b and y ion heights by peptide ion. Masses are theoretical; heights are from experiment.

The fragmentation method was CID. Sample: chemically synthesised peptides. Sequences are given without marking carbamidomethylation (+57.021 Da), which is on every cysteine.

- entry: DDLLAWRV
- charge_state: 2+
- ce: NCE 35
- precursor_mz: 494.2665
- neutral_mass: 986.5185
# mass  Abund  annotation
531.304  100  y4
457.229  65  b4
435.727  58  b7^2+
460.267  51  y3
644.388  40  y5
344.145  36  b3
528.266  34  b5
870.447  20  b7
274.187  15  y2
714.346  13  b6
757.472  9  y6
379.240  7  y6^2+
231.061  5  b2
$$$$

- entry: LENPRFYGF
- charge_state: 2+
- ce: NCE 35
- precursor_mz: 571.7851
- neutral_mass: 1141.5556
# mass  Abund  annotation
900.436  100  y7
786.393  70  y6
243.134  39  b2
920.462  29  b7
450.722  24  y7^2+
357.177  17  b3
223.108  14  y2
489.246  14  b8^2+
977.484  12  b8
757.399  9  b6
460.735  6  b7^2+
386.171  5  y3
515.243  5  y8^2+
610.331  5  b5
1029.479  4  y8
166.086  3  y1
533.239  3  y4
689.341  3  y5
393.700  2  y6^2+
$$$$

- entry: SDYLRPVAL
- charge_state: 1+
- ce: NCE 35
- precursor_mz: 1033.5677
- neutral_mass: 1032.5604
# mass  Abund  annotation
831.509  100  y7
635.315  13  b5
902.473  4  b8
399.260  3  y4
366.130  2  b3
668.445  2  y6
479.214  1  b4
555.361  1  y5
$$$$